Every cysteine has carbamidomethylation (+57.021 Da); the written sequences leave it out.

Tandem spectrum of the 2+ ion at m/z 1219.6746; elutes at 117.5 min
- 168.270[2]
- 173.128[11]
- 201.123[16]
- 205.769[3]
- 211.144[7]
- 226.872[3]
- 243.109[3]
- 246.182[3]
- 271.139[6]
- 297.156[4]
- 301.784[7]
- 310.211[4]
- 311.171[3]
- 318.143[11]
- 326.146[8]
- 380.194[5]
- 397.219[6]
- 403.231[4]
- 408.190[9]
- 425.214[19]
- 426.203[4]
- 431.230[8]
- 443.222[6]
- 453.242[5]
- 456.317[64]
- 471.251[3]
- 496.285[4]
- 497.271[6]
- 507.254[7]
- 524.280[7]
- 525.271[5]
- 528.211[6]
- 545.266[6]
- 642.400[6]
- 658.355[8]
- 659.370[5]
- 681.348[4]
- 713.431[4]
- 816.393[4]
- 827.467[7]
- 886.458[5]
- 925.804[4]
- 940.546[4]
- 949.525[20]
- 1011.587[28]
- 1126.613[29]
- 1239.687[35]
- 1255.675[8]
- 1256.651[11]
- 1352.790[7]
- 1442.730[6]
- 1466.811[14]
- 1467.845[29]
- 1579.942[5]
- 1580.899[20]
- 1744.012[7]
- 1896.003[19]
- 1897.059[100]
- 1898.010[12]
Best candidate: TVVNGAPGYINLLDALNAWPLVK
Confidence in the match: confident, 99%
Also possible: none in contention
Modified residues: none; Molecular formula: C114H180N28O31; Monoisotopic mass: 2437.3369 Da; Error: -0.9 ppm; Taxon: Sordaria macrospora; Precursor neutral mass: 2437.335 Da
Peak annotations: 173.128: a(2), 201.123: b(2), 211.144: int(PL), 243.109: int(NGA), 246.182: y(2), 271.139: int(VNG), 310.211: int(PLV), 318.143: int(PGY), 397.219: int(WPL), 431.230: int(PGYI), 453.242: b(5)-H2O, 456.317: y(4), 471.251: b(5), 524.280: b(6)-H2O, 525.271: b(6)-NH3, 545.266: int(PGYIN), 642.400: y(5), 658.355: int(PGYINL), 713.431: y(6), 827.467: y(7), 940.546: y(8), 1011.587: y(9), 1126.613: y(10), 1239.687: y(11), 1352.790: y(12), 1466.811: y(13), 1579.942: y(14), 1897.059: y(17)

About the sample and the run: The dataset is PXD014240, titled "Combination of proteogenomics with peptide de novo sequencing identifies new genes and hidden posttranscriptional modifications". Taxon: Sordaria macrospora. Sample details: strain: R19027 (wild type); genotype: wild type; genome: PRJNA391581; material: mycelium; time: 7 days; medium: BMM liquid medium; method: trypsin digestion, pH 8. The protein sample was treated with trypsin for digestion.